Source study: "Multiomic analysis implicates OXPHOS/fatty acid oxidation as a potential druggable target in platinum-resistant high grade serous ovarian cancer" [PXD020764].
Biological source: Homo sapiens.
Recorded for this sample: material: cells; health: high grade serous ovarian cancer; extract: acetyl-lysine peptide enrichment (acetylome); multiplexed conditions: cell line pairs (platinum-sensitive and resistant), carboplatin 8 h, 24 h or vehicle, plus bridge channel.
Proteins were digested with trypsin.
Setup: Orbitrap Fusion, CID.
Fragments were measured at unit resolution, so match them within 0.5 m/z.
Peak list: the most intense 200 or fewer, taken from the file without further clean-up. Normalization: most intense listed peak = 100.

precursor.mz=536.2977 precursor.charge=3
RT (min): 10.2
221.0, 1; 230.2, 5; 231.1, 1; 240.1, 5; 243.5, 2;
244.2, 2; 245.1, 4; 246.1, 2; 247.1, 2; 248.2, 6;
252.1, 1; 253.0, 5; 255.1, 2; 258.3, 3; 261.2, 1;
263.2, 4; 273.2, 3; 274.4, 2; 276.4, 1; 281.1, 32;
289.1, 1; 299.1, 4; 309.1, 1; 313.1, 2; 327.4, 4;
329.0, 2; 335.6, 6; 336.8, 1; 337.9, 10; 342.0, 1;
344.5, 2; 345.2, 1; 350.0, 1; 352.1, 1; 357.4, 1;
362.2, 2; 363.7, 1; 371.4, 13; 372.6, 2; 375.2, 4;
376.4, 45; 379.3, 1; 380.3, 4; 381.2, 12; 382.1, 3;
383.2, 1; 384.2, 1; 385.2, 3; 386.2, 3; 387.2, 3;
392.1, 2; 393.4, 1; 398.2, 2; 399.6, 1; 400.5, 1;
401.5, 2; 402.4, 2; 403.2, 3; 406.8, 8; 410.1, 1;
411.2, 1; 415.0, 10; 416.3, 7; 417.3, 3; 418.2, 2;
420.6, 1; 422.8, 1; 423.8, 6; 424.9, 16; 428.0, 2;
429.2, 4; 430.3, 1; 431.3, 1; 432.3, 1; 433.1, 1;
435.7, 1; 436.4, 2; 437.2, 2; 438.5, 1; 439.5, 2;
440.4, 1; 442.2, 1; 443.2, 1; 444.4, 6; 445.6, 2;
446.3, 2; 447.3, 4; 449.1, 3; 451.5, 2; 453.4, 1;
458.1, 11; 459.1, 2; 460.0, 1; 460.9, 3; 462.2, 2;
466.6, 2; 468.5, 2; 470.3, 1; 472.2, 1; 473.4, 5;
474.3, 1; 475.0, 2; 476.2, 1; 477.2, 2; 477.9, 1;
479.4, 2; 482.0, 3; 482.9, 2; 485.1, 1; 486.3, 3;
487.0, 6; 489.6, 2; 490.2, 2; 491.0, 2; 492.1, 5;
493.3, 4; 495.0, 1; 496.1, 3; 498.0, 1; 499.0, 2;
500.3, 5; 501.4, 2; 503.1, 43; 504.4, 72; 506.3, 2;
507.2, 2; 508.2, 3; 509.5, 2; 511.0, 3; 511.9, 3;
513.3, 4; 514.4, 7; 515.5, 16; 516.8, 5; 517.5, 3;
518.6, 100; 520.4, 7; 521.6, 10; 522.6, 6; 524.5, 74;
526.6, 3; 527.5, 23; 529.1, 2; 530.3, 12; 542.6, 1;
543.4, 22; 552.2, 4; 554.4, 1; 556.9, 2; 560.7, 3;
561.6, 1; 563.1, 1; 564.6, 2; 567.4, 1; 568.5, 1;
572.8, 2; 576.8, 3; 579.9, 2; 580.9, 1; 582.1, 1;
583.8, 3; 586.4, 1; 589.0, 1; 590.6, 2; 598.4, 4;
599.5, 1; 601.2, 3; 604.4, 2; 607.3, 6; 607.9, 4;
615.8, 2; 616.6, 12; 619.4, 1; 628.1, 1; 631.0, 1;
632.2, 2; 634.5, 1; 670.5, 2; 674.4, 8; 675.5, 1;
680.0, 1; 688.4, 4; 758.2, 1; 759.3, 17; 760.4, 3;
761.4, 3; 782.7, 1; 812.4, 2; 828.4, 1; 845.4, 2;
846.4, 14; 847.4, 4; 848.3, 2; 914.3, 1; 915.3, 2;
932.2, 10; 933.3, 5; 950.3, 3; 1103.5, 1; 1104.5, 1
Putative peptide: (+229.16)-ENQSASSK(+42.01)QK(+229.16) [firm]
Modifications: a TMT 6/10/11-plex tag on the N-terminus, acetylation on K8 and a TMT 6/10/11-plex tag on K10
Formula: C61[13C]8H117N17[15N]2O24
Calculated mass: 1605.8728 Da
Error: -0.9 ppm
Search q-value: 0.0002
Neutral mass: 1605.871 Da
Stretches of unproven order: E1-N2
Marked peaks:
* 337.9 = y3++
* 371.4 = b5-H2O++
* 376.4 = y1+
* 381.2 = y4++
* 415.0 = b6-H2O++
* 424.9 = y5++
* 458.1 = b7-H2O++
* 473.4 = b2+
* 474.3 = b2+ iso1
* 504.4 = y2+
* 530.3 = prec-H2O+++
* 543.4 = b8-H2O++
* 601.2 = b3+
* 616.6 = b9++
* 674.4 = y3+
* 675.5 = y3+ iso1
* 688.4 = b4+
* 759.3 = b5+
* 760.4 = b5+ iso1
* 761.4 = y4+
* 846.4 = b6+
* 847.4 = b6+ iso1